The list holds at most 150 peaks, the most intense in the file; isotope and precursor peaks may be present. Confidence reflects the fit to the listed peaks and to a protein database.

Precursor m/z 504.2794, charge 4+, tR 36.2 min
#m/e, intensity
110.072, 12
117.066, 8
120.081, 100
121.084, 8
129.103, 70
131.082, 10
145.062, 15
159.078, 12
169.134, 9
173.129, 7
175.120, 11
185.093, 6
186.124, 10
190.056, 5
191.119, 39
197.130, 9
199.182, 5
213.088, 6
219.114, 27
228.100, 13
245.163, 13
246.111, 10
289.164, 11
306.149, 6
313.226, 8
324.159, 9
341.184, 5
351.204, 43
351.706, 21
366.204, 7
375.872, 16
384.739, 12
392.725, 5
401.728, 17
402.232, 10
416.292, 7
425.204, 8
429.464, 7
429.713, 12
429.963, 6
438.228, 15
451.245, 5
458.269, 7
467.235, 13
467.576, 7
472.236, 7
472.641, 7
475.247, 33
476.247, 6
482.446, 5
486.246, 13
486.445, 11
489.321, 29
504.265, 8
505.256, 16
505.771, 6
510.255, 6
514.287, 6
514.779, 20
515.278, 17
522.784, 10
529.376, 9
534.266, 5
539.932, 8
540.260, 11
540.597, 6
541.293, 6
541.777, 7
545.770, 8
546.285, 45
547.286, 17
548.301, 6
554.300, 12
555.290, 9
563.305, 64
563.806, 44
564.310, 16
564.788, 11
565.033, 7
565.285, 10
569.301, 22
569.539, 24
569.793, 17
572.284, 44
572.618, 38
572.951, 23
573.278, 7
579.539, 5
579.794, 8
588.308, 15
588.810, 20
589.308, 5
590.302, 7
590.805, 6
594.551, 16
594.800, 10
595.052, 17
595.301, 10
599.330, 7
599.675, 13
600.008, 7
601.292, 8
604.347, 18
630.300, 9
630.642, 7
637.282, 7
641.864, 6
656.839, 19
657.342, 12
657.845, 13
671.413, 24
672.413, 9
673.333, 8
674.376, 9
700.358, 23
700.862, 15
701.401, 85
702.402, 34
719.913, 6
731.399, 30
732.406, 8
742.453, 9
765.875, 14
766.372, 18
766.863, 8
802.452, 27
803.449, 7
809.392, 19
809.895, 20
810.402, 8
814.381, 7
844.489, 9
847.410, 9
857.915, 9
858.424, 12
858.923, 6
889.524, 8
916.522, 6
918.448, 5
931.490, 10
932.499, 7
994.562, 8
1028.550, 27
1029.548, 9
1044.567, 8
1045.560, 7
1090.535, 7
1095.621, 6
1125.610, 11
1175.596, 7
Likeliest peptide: FASASIKIAPPETPDSKVR
Posterior probability: 0.99
Other possibilities: none
Mods: none
Precursor mass error: -0.5 ppm
Bond coverage: 10 of 18
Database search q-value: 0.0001
Precursor neutral mass: 2013.088 Da
Order taken from the database: F1-A2, A4-A9, S16-V18
Labelled peaks:
ion	m/z
Imm-F	120.081
Imm-F 13C	121.084
y1	175.120
a2	191.119
b2	219.114
y4++	245.163
b3	306.149
KIA internal	313.226
PPE internal	324.159
y6++	351.204
y6++ 13C	351.706
y10+++	375.872
y7-H2O++	392.725
y7++	401.728
y7++ 13C	402.232
PPET internal	425.204
y4	489.321
y9++	514.779
y9++ 13C	515.278
y10-H2O++	554.300
y10++	563.305
y10++ 13C	563.806
y10++ 13C2	564.310
y11-NH3++	590.302
y11-NH3++ 13C	590.805
y5	604.347
y6	701.401
y6 13C	702.402
y7	802.452
y7 13C	803.449
b9	889.524
y8	931.490
y8 13C	932.499
y9	1028.550
y9 13C	1029.548
y10	1125.610
Further peaks fit a co-eluting peptide: GSTGSLKSSPSMSHMEALGKAWNR/5 at m/z 504.65, with b2 145.062, b3 246.111, y2 289.164, y3 475.247, y4 546.285, y5 674.376, y6 731.399, y7 844.489, y9 1044.567

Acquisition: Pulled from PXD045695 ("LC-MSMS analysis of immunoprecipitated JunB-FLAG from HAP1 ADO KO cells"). Biological source: Homo sapiens. Conditions of this sample: strain: HAP1; material: cells; genotype: ADO knockout, transfected with JUNB-FLAG plasmid; health: chronic myelogenous leukemia derived cell line; treatment: non-targeting control siRNA; dose: 25 nM siRNA; medium: IMDM; extract: JUNB-FLAG immunoprecipitation (Flag-Trap), Arg-C digest. The spectra come from Orbitrap Eclipse, and fragmentation was by HCD.